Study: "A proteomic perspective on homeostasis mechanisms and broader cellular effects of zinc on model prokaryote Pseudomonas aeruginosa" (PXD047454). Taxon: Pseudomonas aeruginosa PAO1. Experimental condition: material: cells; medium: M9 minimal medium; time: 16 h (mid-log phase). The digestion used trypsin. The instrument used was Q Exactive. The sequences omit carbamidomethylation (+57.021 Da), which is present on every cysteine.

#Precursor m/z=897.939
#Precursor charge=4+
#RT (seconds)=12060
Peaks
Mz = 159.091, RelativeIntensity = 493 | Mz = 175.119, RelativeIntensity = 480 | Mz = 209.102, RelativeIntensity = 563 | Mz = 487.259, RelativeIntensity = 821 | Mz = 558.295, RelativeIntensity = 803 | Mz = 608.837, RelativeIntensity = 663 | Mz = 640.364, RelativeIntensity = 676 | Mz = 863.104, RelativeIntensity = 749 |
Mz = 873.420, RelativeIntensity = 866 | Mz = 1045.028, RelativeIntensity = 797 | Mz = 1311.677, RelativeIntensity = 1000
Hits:
1. HAHFVLDGSGPAELEAPSLDAYPEIVWEAGPSAR, 0.60
2. none of these, 0.40
Neutral mass: 3587.727 Da
Fragment ions:
imm(W)	159.09
y1	175.12
b2	209.10
y5	487.26
y6	558.30
y8	873.42
y12	1311.68